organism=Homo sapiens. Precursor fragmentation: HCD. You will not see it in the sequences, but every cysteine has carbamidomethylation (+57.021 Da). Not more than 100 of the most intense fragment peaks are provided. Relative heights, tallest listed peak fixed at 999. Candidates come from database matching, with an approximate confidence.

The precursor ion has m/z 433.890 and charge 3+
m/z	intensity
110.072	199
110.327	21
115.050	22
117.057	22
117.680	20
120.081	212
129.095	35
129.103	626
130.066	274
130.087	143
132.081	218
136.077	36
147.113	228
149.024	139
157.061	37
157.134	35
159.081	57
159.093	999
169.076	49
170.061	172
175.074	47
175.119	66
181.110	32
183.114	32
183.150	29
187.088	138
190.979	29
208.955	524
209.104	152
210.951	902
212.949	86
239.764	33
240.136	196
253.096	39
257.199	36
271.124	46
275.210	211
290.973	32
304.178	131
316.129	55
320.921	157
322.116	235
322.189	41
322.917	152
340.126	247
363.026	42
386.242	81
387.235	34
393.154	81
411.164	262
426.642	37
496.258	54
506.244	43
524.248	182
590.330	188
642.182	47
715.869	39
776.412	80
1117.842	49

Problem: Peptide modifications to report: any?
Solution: No, none to report.

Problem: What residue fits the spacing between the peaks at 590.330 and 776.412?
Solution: Observed 186.082, residue mass 186.079, matched to tryptophan (W).

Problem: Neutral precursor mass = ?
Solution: In daltons, 1298.648, from (m/z − 1.00728) × 3.

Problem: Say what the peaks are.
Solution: 147.113: y1, 275.210: y2, 590.330: y4, 776.412: y5, 340.126: b3, 411.164: b4, 524.248: b5, 129.103: y1-H2O, 130.087: y1-NH3, 257.199: y2-H2O, 386.242: y3-H2O, 322.116: b3-H2O, 393.154: b4-H2O, 175.074: a2, 322.189: int(HAL), 110.072: imm H, 159.093: imm W

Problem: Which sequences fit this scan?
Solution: SDHALWWEKK (high)

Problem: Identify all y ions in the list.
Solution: y1, y2, y4 and y5.

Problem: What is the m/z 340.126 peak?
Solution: m/z 340.126 is labelled b3, which refers to the first 3 residues (SDH), charge 1+.